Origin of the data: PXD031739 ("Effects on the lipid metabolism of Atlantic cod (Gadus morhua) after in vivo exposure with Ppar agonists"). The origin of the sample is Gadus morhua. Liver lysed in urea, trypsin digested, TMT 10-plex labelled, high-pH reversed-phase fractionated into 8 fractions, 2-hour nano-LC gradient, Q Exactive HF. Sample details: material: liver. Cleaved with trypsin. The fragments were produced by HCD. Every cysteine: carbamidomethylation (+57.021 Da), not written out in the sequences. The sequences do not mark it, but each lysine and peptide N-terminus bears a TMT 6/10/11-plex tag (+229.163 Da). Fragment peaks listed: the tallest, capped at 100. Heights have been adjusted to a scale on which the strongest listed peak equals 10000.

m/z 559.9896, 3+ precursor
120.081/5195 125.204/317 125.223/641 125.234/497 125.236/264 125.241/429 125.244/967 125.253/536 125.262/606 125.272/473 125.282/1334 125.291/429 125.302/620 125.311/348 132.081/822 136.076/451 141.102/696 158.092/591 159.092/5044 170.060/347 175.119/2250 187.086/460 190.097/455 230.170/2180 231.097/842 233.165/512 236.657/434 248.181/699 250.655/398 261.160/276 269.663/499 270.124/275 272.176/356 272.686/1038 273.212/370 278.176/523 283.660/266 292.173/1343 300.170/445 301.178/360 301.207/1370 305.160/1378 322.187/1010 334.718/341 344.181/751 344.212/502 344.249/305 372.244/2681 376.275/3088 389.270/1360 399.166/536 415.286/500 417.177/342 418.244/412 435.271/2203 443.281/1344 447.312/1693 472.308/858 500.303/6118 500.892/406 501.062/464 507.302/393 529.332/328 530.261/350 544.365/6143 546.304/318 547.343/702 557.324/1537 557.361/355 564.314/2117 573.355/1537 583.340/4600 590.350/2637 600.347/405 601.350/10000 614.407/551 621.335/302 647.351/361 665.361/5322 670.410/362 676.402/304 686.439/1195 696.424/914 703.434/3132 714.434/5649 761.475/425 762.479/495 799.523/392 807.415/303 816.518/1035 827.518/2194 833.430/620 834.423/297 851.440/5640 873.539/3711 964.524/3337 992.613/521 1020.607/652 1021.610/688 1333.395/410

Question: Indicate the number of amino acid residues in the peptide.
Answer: 12 residues long.

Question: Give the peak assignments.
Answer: y1 at 175.12; y2 at 322.19; y3 at 435.27; y4 at 564.31; y5 at 665.36; y6 at 851.44; y7 at 964.52; b1 at 301.21; b2 at 372.24; b3 at 500.30; b4 at 601.35; b5 at 714.43; b6 at 827.52; y1-NH3 at 158.09; y2-NH3 at 305.16; y3-NH3 at 418.24; y4-H2O at 546.30; y5-H2O at 647.35; y6-H2O at 833.43; b4-H2O at 583.34; b5-H2O at 696.42; a1 at 273.21; a2 at 344.25; a3 at 472.31; a4 at 573.36; a5 at 686.44; a6 at 799.52; TE internal at 231.10; LF-CO internal at 233.17; LF internal at 261.16; LW-CO internal at 272.18; LW internal at 300.17; TEL internal at 344.18; WTE-H2O internal at 399.17; WTE internal at 417.18; LWTE internal at 530.26; immonium F at 120.08; immonium W at 159.09; intact tag at 230.17

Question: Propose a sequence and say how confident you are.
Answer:
#1 AAQTLLWTELFR - 0.99

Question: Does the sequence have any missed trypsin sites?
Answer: No missed cleavages.